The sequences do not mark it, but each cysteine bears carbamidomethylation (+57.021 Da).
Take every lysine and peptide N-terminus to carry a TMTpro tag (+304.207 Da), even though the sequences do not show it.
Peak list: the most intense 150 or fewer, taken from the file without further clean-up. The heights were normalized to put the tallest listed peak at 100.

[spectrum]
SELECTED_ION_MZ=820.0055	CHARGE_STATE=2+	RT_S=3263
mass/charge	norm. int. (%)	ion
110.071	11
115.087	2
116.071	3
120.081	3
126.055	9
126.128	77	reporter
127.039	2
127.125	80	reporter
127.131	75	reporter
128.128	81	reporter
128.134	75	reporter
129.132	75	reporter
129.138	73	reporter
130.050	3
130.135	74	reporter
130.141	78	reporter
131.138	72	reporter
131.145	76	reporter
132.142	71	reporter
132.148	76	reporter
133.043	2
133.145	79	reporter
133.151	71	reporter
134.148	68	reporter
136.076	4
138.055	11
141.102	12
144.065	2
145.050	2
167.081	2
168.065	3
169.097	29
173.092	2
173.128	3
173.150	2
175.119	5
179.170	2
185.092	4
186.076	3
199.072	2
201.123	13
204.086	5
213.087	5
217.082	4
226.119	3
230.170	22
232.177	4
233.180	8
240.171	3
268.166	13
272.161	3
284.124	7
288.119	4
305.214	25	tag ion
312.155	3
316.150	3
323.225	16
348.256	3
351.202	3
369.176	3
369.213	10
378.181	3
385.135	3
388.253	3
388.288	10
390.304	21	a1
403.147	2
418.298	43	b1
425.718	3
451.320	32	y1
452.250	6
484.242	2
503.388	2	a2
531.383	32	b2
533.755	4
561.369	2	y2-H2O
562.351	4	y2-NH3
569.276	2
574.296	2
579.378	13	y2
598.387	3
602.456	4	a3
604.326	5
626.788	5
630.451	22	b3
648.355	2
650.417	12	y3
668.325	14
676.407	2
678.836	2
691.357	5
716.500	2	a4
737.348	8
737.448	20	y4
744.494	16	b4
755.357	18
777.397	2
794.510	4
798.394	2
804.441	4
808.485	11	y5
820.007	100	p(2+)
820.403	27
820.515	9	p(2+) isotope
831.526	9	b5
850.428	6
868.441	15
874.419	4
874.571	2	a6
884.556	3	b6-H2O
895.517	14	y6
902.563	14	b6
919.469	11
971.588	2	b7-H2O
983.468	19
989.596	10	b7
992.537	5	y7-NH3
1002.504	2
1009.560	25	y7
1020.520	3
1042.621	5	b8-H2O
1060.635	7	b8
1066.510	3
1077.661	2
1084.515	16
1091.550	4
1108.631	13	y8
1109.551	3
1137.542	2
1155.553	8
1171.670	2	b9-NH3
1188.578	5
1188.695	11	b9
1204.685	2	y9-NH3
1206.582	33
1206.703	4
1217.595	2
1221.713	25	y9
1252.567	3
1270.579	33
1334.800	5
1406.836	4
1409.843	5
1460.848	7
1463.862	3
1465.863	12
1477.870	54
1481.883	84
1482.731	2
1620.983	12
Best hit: ILVNSASAQK (0.99)
Calculated monoisotopic mass: 1637.9962 Da | Cleavages seen: 9 of 9 | Source protein: CLIP-associating protein 2 (Clasp2, Q99JD4) | Position in protein: 489-498 | Species: Rattus norvegicus | Precursor neutral mass: 1637.996 Da | Residues whose order the peaks leave open: none

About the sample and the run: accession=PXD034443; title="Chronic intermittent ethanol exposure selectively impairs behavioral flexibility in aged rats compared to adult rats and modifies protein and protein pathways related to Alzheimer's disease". Sample source (organism): Rattus norvegicus. Conditions of this sample: material: hippocampus; time: young adult (8 weeks old at start); tmt mix: ethanol gavage and water gavage rats; fraction: 18. The digesting enzyme was trypsin. The mass spectrometer was Q Exactive HF.